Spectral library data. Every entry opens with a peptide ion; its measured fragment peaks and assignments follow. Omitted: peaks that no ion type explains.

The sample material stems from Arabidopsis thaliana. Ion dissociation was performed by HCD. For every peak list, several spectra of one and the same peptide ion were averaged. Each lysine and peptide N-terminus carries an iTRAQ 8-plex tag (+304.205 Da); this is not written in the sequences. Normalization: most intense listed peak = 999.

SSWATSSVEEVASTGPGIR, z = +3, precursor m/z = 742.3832
102.055	229	immonium E
155.081	262	internal GP
159.091	268	immonium W
175.118	628	y1
201.123	224	internal VE-28
212.102	183	internal GPG
229.117	209	internal VE
259.093	315	internal EE
392.240	287	b1
425.249	406	y4-17
442.274	322	y4
461.264	295	b2-18
479.269	447	b2
482.268	325	y5-17
499.297	563	y5
600.347	303	y6
637.357	253	a3
665.353	680	b3
687.377	760	y7
736.389	994	b4
758.414	999	y8
857.483	337	y9
906.459	305	b6-18
993.490	665	b7-18
1011.495	219	b7
1115.575	241	y11
Confidence: 0.99

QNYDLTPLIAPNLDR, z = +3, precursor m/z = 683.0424
136.075	565	immonium Y
175.118	919	y1
183.149	847	internal PL-28
211.143	599	internal PL
212.102	373	internal PN
305.210	180	tag ion
433.267	595	b1
547.310	441	b2
614.324	531	y5
685.358	448	y6
798.447	460	y7
825.400	999	b4
1008.578	362	y9
Confidence: 0.99

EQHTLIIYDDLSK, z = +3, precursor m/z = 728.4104
110.071	851	immonium H
136.075	232	immonium Y
350.188	520	b3^2+
391.706	999	b4-18^2+
394.125	74	internal YDD
400.711	697	b4^2+
434.251	619	b1
448.249	190	b5-18^2+
457.253	163	b5^2+
534.315	81	a2
538.346	114	y2
562.310	581	b2
699.367	99	b3
Confidence: 0.99

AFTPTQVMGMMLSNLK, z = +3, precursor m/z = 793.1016
101.070	115	immonium Q
104.052	328	immonium M
181.096	156	internal TP-18
189.068	79	internal MG
199.106	73	internal TP
305.209	110	tag ion
309.155	193	internal PTQ-18
327.165	233	internal PTQ
376.245	533	b1
451.313	447	y1
495.316	144	a2
523.313	511	b2
564.397	125	y2
596.362	88	a3
606.350	365	b3-18
624.361	999	b3
765.473	163	y4
804.448	148	b5-18
822.458	129	b5
950.518	510	b6
1049.590	163	b7
Confidence: 0.99

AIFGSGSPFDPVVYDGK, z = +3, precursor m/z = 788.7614
136.076	435	immonium Y
169.134	547	internal PV-28
197.128	438	internal PV
360.155	547	internal PFD
376.247	999	b1
451.313	310	y1
461.338	152	a2
489.331	658	b2
508.338	438	y2
636.393	296	b3
693.422	185	b4
786.422	299	y4
906.490	212	b7-18
924.508	283	b7
Confidence: 0.99